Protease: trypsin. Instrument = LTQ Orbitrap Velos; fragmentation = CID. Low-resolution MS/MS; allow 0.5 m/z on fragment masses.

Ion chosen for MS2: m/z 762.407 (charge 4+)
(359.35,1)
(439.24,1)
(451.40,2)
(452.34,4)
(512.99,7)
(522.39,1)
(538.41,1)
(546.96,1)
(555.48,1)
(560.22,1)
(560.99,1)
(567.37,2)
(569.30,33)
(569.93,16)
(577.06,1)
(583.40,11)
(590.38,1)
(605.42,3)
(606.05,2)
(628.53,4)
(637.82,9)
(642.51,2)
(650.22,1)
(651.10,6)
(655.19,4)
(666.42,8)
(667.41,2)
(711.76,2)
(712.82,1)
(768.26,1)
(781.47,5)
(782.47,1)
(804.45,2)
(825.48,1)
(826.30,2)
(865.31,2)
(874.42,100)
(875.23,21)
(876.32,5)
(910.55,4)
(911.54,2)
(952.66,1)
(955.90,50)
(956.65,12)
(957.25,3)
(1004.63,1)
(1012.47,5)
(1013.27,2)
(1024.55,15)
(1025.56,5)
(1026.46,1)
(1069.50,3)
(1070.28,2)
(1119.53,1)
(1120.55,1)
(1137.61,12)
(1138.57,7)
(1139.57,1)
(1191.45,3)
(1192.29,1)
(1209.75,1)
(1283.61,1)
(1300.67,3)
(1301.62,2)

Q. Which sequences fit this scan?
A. [iTRAQ8plex]-M[Oxidation]DVDENLYPDLLVGSLSDHIVLLR (confident, 99%)

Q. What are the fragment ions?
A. b1 at 452.34, b2 at 567.37, b7 2+ at 569.30, y16 3+ at 583.40, y11 2+ at 605.42, y17 3+ at 637.82, y12 2+ at 655.19, b3 at 666.42, b3 iso1 at 667.41, y13 2+ at 711.76, b4 at 781.47, b4 iso1 at 782.47, y16 2+ at 874.42, y17 2+ at 955.90, b6 at 1024.55, b6 iso1 at 1025.56, b7 at 1137.61, b7 iso1 at 1138.57, y21 2+ at 1191.45, b8 at 1300.67, b8 iso1 at 1301.62

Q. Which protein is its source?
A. Integrin alpha 3 variant B (Itga3, I4DUB5, Rattus norvegicus), residues 438 to 461 (shared; other genes: 1).